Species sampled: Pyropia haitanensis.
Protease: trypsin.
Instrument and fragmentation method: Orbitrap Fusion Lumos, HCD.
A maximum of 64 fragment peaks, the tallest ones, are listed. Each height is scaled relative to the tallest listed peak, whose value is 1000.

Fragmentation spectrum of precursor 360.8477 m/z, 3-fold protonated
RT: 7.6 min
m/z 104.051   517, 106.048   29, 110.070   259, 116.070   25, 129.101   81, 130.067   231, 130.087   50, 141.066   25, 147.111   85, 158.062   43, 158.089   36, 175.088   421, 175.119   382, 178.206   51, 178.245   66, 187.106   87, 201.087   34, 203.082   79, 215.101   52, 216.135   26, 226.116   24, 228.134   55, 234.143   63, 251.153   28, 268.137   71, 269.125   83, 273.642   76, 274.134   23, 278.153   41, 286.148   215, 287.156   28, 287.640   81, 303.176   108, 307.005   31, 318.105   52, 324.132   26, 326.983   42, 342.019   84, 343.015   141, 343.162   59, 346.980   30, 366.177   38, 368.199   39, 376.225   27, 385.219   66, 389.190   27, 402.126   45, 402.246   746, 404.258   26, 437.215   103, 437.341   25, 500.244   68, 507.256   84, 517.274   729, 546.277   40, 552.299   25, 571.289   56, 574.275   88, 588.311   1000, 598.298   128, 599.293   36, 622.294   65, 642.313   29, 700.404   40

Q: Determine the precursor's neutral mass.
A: Subtract 1.00728 from the m/z and multiply the result by 3: 1079.521 Da.

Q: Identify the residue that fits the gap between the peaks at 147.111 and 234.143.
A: Gap 87.032: serine (S), residue mass 87.032.

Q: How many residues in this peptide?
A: Peptide length = 10 residues.

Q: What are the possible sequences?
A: HLDAHMAASK (prob. 98%)

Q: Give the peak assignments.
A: 104.051 -> immonium M, 110.070 -> immonium H, 129.101 -> y1-H2O, 130.087 -> y1-NH3, 147.111 -> y1, 216.135 -> y2-H2O, 234.143 -> y2, 251.153 -> b2, 287.640 -> b5 2+, 366.177 -> b3, 376.225 -> y4, 437.215 -> b4, 507.256 -> y5, 546.277 -> a5, 574.275 -> b5